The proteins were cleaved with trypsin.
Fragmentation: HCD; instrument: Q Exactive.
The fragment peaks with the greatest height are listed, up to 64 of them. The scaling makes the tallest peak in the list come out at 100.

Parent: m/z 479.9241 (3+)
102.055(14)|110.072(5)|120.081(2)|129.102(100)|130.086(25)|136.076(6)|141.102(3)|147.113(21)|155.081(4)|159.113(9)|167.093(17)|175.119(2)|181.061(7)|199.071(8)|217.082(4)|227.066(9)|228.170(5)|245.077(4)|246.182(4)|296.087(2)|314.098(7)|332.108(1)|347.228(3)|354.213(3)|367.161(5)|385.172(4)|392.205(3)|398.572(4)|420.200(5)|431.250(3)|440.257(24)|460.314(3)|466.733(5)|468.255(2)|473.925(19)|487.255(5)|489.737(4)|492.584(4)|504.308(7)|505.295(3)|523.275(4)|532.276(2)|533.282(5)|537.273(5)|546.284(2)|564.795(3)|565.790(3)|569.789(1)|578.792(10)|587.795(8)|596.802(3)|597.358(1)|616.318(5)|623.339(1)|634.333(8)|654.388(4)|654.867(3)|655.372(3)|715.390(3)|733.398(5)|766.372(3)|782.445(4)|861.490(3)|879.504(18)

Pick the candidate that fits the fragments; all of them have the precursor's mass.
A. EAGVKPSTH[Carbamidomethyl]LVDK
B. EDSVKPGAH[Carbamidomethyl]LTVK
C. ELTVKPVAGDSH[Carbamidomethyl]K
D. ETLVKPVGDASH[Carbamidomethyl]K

It is B, EDSVKPGAH[Carbamidomethyl]LTVK. Matching b and y ions: 2 for A, 16 for B, 2 for C and 2 for D.

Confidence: 90%
Annotated peaks: 147.113 -> y1 | 246.182 -> y2 | 347.228 -> y3 | 460.314 -> y4 | 654.388 -> y5 | 782.445 -> y7 | 879.504 -> y8 | 440.257 -> y8^2 | 504.308 -> y9^2 | 597.358 -> y11^2 | 398.572 -> y11^3 | 654.867 -> y12^2 | 245.077 -> b2 | 332.108 -> b3 | 489.737 -> b9^2 | 546.284 -> b10^2 | 596.802 -> b11^2 | 129.102 -> y1-H2O | 130.086 -> y1-NH3 | 228.170 -> y2-H2O | 354.213 -> y6-H2O^2 | 861.490 -> y8-H2O | 431.250 -> y8-H2O^2 | 227.066 -> b2-H2O | 314.098 -> b3-H2O | 766.372 -> b8-H2O | 537.273 -> b10-H2O^2 | 587.795 -> b11-H2O^2 | 102.055 -> a1 | 217.082 -> a2 | 473.925 -> precursor-H2O^3 | 155.081 -> int PG | 420.200 -> int PGAH[Carbamidomethyl] | 533.282 -> int PGAH[Carbamidomethyl]L | 634.333 -> int PGAH[Carbamidomethyl]LT | 110.072 -> immonium H | 655.372 -> y12^2 M+1